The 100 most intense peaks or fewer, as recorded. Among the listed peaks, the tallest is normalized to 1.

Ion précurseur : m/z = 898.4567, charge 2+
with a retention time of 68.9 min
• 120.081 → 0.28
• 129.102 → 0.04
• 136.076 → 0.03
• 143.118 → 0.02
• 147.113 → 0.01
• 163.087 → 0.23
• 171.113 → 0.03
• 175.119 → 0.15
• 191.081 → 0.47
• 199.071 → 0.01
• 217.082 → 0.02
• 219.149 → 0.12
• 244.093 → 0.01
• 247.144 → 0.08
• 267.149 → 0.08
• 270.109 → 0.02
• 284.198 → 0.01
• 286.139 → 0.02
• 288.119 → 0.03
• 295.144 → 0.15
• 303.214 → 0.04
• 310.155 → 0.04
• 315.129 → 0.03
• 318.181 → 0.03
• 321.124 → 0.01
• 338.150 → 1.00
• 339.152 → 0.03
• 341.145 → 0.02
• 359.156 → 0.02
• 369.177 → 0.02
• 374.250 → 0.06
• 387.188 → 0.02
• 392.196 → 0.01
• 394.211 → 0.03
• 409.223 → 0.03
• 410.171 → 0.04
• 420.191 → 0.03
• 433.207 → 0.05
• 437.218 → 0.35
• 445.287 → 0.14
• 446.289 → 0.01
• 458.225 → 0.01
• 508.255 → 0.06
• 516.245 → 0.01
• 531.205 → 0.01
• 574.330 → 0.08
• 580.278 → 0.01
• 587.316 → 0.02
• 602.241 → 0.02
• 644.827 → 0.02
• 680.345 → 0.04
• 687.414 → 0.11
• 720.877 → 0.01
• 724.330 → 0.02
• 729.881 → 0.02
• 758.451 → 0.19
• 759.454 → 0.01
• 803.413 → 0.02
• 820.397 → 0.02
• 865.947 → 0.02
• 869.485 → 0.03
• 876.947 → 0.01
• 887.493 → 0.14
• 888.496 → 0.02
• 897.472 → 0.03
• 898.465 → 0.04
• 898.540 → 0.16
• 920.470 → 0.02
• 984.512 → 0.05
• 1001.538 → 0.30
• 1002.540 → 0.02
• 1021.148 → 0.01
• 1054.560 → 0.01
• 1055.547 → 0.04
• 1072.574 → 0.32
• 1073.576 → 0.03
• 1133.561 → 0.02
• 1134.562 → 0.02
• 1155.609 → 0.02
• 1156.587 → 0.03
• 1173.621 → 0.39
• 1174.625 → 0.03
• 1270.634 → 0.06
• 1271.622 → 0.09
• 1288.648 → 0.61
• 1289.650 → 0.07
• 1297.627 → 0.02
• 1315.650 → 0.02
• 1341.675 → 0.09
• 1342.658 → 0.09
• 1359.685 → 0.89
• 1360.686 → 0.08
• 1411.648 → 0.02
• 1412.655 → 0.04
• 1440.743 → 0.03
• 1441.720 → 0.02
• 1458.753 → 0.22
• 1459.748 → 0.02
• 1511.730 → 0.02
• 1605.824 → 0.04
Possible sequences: {"[+43.0058]-FFVADTANEALEAAKR": "99%"}
PTMs: carbamylation on the N-terminus; Elemental formula: C79H122N22O26; Precursor error: +4.9 ppm; Bond coverage: 15 of 15; Protein: Succinate--CoA ligase [GDP-forming] subunit beta, mitochondrial (SUCLG2, Q96I99); Protein positions: 59-74; Taxon: Homo sapiens; Residues the ladder does not order: none
Marked peaks:
175.12  y1
303.21  y2
374.25  y3
445.29  y4
574.33  y5
687.41  y6
758.45  y7
887.49  y8
1001.54  y9
1072.57  y10
1173.62  y11
587.32  y11^2
1288.65  y12
644.83  y12^2
1359.69  y13
680.35  y13^2
1458.75  y14
729.88  y14^2
1605.82  y15
803.41  y15^2
191.08  b1
338.15  b2
437.22  b3
508.26  b4
724.33  b6
869.49  y8-18
984.51  y9-17
1054.56  y10-18
1055.55  y10-17
1155.61  y11-18
1156.59  y11-17
1270.63  y12-18
1271.62  y12-17
1341.68  y13-18
1342.66  y13-17
1440.74  y14-18
1441.72  y14-17
720.88  y14-18^2
163.09  a1
310.16  a2
409.22  a3
143.12  internal VA-28
171.11  internal VA
199.07  internal DT-18
217.08  internal DT
219.15  internal FV-28
244.09  internal NE
247.14  internal FV
270.11  internal ADT-18
286.14  internal VAD
288.12  internal ADT
315.13  internal ANE
318.18  internal FVA
359.16  internal ADTA
387.19  internal VADT
433.21  internal FVAD
120.08  imm F
339.15  b2 13C
446.29  y4 13C
759.45  y7 13C
888.50  y8 13C
1002.54  y9 13C
1073.58  y10 13C
1174.63  y11 13C
1289.65  y12 13C
1360.69  y13 13C
1459.75  y14 13C

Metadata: This one is from Homo sapiens. Sample conditions: clinical group: histologically normal; time: adult; material: natural killer cells; extract: basic reversed-phase peptide fractionation; method: basic reversed-phase fractionation, LTQ Orbitrap Elite; fraction: 16. Digested with trypsin. The technique used to fragment the peptides was HCD.